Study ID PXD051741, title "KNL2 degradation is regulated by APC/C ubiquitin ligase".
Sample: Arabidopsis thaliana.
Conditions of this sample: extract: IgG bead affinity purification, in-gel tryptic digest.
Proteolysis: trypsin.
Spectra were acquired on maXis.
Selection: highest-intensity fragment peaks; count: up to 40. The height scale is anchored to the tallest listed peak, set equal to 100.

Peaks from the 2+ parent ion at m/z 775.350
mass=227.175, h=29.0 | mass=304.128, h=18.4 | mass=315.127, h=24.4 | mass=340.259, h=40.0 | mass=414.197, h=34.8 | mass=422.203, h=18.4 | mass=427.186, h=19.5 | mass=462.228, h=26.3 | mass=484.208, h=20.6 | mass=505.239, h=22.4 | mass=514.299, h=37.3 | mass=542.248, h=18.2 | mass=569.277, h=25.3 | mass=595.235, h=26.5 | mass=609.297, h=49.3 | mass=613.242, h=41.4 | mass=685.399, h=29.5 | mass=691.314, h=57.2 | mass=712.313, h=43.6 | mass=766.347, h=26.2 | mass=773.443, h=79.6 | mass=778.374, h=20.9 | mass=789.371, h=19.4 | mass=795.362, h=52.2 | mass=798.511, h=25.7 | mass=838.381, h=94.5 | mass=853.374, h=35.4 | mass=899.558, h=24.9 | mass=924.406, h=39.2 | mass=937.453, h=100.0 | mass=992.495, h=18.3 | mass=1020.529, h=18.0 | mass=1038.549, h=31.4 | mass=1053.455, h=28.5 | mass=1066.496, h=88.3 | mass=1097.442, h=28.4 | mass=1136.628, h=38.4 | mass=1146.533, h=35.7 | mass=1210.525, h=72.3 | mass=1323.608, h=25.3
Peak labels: y4 505.24, y5 691.31, y6 838.38, y7 937.45, y8 1066.50, b5 484.21, b6 613.24, b7 712.31, b6-18 595.24, prec-18(2+) 766.35, internal PDTEV 542.25
Top candidate: [+26.0157]-SGPDTEVFWNDTR
Certainty: 0.35
Alternative assignments: anything else [0.65]